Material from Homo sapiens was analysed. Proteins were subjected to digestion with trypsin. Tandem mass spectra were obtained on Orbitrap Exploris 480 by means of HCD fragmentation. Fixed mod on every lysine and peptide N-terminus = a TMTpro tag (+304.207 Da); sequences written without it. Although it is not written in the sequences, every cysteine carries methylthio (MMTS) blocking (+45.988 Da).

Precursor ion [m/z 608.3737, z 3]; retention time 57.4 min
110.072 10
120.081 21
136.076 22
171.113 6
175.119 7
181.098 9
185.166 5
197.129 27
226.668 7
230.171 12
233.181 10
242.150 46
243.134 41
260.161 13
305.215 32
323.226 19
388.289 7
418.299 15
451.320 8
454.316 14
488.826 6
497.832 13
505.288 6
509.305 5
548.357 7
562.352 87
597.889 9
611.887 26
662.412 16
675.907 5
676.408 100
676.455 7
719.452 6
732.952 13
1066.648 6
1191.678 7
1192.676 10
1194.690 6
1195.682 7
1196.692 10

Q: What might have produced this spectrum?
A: LGKSEVELVQL (0.99)

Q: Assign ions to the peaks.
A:
| m/z | ion |
|---|---|
| 676.41 | b7^2 |
| 562.35 | b5^2 |
| 242.15 | y2-H2O |
| 243.13 | y2-NH3 |
| 305.22 | intact tag |
| 611.89 | b6^2 |
| 418.30 | b1 |
| 454.32 | b3^2 |
| 497.83 | b4^2 |
| 260.16 | y2 |
| 732.95 | b8^2 |
| 488.83 | b4-H2O^2 |

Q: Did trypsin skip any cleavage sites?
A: 1 left uncut: after K3.

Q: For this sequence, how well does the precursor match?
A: The mass error is -3.7 ppm, as the calculated m/z is 608.3760.

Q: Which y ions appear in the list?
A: y2.